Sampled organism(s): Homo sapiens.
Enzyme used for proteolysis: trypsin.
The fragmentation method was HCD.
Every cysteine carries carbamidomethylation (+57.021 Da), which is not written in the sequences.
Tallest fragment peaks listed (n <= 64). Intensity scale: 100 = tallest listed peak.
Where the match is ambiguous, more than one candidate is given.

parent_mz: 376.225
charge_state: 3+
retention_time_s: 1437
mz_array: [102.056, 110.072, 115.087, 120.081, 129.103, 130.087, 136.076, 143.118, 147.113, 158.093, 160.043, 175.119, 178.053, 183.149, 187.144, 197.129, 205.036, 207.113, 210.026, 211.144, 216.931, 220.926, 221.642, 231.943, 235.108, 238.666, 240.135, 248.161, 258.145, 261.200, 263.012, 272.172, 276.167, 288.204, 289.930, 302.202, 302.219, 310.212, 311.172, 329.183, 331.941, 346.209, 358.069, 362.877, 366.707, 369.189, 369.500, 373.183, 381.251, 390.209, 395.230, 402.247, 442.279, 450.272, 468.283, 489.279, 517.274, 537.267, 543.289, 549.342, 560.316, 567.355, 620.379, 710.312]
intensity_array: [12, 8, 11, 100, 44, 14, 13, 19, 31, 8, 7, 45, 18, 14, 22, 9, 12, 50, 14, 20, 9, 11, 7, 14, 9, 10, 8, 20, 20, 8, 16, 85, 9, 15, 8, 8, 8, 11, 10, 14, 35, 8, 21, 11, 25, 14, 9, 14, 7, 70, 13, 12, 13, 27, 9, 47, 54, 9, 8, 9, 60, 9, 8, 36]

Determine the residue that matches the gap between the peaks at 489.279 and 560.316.
The distance between the peaks is 71.037, which fits the residue mass of alanine (A), 71.037.

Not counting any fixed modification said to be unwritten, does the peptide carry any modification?
Modifications to report: none.

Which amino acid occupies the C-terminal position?
Arginine, R.

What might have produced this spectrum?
{"EKPLVAVNTR": "99%"}

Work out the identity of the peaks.
102.056 -> a1, 158.093 -> y1-NH3, 175.119 -> y1, 240.135 -> b2-H2O, 258.145 -> b2, 276.167 -> y2, 310.212 -> int PLV, 373.183 -> y3-NH3, 381.251 -> int PLVA, 390.209 -> y3, 450.272 -> b4-H2O, 468.283 -> b4, 489.279 -> y4, 543.289 -> y5-NH3, 549.342 -> b5-H2O, 560.316 -> y5, 567.355 -> b5, 620.379 -> b6-H2O